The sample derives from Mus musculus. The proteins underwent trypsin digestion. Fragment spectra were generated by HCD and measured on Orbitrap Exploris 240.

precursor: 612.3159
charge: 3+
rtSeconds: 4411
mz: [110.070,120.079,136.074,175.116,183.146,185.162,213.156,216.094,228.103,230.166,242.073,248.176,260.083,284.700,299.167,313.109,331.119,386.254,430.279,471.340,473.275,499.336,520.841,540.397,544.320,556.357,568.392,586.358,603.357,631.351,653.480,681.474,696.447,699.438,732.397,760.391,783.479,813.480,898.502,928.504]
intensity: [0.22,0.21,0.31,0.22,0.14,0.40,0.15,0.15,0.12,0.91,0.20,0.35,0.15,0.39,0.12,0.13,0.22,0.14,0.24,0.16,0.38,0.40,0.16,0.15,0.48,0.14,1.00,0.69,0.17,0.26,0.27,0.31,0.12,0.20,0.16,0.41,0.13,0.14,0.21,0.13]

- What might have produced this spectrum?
  [TMT6plex]-SLNSEM[Oxidation]DNILANLR (99%)

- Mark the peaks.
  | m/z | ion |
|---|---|
| 175.116 | y1 +R |
| 473.275 | y4 +ANL |
| 586.358 | y5 +L |
| 699.438 | y6 +I |
| 813.480 | y7 +N |
| 928.504 | y8 +D |
| 430.279 | b2 +[TMT6plex]-SL |
| 544.320 | b3 +N |
| 631.351 | b4 +S |
| 760.391 | b5 +E |
| 603.357 | a4 |
| 732.397 | a5 |
| 299.167 | internal-LAN |
| 313.109 | internal-NSE-H2O |
| 331.119 | internal-NSE |
| 230.166 | tag ion |

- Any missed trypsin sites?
  Missed sites: 0.

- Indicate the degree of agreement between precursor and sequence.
  The theoretical m/z is 612.3225, which gives an error of -10.8 ppm.